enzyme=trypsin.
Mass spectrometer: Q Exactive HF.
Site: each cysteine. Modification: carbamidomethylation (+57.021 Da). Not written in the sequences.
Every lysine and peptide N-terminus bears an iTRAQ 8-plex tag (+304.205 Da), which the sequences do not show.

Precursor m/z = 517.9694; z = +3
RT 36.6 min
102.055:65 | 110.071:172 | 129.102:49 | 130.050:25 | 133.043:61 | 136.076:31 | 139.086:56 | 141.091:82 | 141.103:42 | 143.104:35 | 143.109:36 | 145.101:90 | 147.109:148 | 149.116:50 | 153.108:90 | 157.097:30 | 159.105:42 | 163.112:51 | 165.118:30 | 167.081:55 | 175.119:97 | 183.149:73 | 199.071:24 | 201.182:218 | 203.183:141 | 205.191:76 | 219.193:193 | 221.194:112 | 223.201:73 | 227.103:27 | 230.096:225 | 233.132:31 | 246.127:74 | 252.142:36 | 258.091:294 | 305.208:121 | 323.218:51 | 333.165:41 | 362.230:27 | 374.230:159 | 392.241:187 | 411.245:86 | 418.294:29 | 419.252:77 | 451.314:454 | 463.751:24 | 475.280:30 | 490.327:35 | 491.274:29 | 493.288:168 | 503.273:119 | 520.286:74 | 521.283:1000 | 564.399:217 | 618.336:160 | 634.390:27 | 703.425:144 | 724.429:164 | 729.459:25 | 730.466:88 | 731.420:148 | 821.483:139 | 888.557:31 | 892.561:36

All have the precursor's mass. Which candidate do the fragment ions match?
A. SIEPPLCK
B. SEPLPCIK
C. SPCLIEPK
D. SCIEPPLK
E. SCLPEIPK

The answer is SEPLPCIK, option B. b and y ions matched to peaks: 6 for A, 9 for B, 2 for C, 3 for D and 2 for E.

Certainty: almost certain
Matched peaks: immonium E (102.055) | immonium C(cam) (133.043) | EP internal (227.103) | PC-CO internal (230.096) | PC internal (258.091) | cleaved tag (305.208) | b1 (392.241) | y4++ (411.245) | y1 (451.314) | a2 (493.288) | b2-H2O (503.273) | b2 (521.283) | y2 (564.399) | b3 (618.336) | a4 (703.425) | y3 (724.429) | b4 (731.420) | y4 (821.483)